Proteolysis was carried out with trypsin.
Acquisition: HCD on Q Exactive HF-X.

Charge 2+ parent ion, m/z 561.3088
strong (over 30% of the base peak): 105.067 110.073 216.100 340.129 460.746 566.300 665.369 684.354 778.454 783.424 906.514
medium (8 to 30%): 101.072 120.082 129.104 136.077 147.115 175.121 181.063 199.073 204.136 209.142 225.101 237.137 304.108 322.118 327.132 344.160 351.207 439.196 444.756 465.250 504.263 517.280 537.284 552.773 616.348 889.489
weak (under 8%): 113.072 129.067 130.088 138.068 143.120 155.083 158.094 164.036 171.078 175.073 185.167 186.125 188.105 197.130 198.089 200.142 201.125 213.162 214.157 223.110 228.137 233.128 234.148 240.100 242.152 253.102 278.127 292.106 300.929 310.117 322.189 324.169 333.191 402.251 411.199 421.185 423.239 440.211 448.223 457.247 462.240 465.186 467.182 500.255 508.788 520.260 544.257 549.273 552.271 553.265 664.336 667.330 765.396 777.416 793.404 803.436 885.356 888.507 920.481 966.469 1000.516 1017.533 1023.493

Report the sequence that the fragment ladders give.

The precursor appears at m/z 561.3088 with charge 2+; its neutral mass is 1120.603 Da.

y series from the C-terminal end, starting value H2O + H+ (19.018):
y1 147.115: +128.097 = K
y2 204.136: +57.021 = G
y3 351.207: +147.071 = F
y4 465.250: +114.043 = N
y5 566.300: +101.050 = T
y6 665.369: +99.069 = V
y7 778.454: +113.085 = L/I
y8 906.514: +128.060 = Q
Spacing between the final y ion and MH+: 215.10 = a gap (could be N + T, or Q + S, in either order)

b series read N-terminus first; origin at a proton (1.007):
b2 216.100: +215.093 = a gap (could be N + T, or Q + S, in either order)
b3 344.160: +128.060 = Q
b4 457.247: +113.087 = L/I

The steps fix <gap 215.093>QLVTNFGK, where a mass stands for residues that they leave open. Leu and Ile weigh the same, so both are written L.

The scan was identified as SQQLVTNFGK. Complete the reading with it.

Gap 215.093 -> SQ (215.091)
Total: 1120.588 Da calculated, 1120.603 Da from the precursor.

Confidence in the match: firm
Fragment matches: {"Imm-Q": 101.072, "Imm-F": 120.082, "y1-H2O": 129.104, "y1-NH3": 130.088, "y1": 147.115, "y2-H2O": 186.125, "a2": 188.105, "b2-H2O": 198.089, "b2-NH3": 199.073, "y2": 204.136, "b2": 216.100, "b3-NH3": 327.132, "y6^2": 333.191, "b3": 344.160, "y3": 351.207, "y8-H2O^2": 444.756, "y4-NH3": 448.223, "b4": 457.247, "int. VTNF": 462.240, "y4": 465.250, "y9-H2O^2": 508.788, "y5-NH3": 549.273, "y5": 566.300, "y6": 665.369, "y7": 778.454, "y8-H2O": 888.507, "y8-NH3": 889.489, "y8": 906.514}
Apparently also in the isolation window: DSHVFNTFR/2 at m/z 561.78, with y1 175.121, y2 322.189, b3 340.129, y3 423.239, b4 439.196, y4 537.284, y5 684.354, y6 783.424, y7 920.481